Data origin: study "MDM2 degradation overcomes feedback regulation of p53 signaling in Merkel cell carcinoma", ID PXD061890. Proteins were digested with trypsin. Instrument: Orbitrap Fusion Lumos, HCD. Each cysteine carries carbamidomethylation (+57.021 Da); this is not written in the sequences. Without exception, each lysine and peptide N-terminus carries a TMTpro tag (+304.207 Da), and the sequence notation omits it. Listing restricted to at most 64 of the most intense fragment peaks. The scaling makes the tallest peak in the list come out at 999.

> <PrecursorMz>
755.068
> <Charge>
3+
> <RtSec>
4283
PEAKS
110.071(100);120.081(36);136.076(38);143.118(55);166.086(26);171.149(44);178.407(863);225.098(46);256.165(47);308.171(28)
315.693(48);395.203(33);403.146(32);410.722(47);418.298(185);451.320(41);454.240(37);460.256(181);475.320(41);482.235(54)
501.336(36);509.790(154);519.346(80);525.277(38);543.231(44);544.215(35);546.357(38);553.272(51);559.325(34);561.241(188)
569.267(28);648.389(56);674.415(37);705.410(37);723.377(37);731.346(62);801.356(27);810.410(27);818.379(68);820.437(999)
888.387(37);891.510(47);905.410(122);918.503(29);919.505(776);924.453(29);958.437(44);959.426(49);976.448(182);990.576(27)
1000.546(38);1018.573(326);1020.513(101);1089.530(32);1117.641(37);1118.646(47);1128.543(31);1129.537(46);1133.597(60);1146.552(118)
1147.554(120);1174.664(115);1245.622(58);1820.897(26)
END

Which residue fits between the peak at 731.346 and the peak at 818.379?
Measured gap 87.033 versus residue mass 87.032: a match to serine (S).

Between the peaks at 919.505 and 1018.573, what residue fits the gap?
The observed gap, 99.068, agrees with the residue mass of valine (V), 99.068.

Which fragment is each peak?
  110.071 imm. H
  120.081 imm. F
  166.086 y1
  225.098 internal HS
  256.165 internal VVG
  308.171 internal GLH
  395.203 internal SGLH
  403.146 internal TEGD
  418.298 b1
  501.336 b2-H2O
  519.346 b2
  543.231 y5-H2O
  544.215 y5-NH3
  561.241 y5
  648.389 b3
  705.410 b4
  731.346 y7
  801.356 y8-NH3
  818.379 y8
  820.437 b5
  888.387 y9-NH3
  891.510 a6
  905.410 y9
  919.505 b6
  958.437 y10-H2O
  959.426 y10-NH3
  976.448 y10
  990.576 a7
  1018.573 b7
  1089.530 y11
  1117.641 b8
  1118.646 b8 isotope
  1128.543 y12-H2O
  1129.537 y12-NH3
  1146.552 y12
  1147.554 y12 isotope
  1174.664 b9
  1245.622 y13

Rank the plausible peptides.
ITEGDVVVGIASSGLHSNGF, high, 99%

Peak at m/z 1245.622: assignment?
m/z 1245.622, ion y13, the last 13 residues (VGIASSGLHSNGF), charge 1+.

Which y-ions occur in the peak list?
y1, y5, y7, y8, y9, y10, y11, y12 and y13.